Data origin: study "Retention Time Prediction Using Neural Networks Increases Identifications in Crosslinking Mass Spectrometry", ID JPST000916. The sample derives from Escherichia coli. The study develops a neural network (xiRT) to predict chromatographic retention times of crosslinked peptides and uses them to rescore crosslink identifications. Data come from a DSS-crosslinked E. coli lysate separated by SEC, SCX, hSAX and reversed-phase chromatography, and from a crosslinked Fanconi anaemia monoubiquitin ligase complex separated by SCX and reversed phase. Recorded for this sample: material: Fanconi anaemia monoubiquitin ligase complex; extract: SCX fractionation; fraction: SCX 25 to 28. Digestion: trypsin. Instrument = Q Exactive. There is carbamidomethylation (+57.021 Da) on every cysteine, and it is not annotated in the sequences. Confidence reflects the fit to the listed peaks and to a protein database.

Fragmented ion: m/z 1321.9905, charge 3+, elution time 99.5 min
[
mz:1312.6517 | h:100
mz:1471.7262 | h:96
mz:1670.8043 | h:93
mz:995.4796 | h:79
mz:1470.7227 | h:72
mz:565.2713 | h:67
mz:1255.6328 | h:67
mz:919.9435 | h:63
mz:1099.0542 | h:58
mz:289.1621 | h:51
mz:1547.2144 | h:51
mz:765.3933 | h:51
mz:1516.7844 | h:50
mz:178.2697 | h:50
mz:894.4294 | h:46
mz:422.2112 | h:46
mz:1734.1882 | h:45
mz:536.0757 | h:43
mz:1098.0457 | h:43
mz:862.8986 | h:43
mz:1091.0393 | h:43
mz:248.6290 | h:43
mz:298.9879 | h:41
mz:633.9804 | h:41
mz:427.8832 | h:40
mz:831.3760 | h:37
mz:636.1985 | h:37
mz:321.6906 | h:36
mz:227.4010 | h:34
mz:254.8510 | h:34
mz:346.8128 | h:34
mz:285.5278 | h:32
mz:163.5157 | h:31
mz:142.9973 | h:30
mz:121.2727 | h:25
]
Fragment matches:
y2 +NR 289.1621
y4 +FE 565.2713
y6 +TV 765.3933
y7 +E 894.4294
y8 +T 995.4796
y10 +FI 1255.6328
y11 +G 1312.6517
y13 +GT 1470.7227
y15 +AE 1670.8043
b20++ 1098.0457
b16-NH3++ 862.8986
y13 isotope 1471.7262
Candidate: TAPHPAFPTDMQAQFTLLNLVAEGTGFITETVFENR
Match confidence: 90%
Mods: none
Elemental formula: C179H271N45O55S
Theoretical neutral mass: 3962.9513 Da
Mass error: -0.4 ppm
Bonds covered: 10 of 35
Taxon: Escherichia coli
Observed mass: 3962.950 Da
Order taken from the database: T1-L20, A22-E23, G24-T25, F27-I28, T31-V32, F33-E34, N35-R36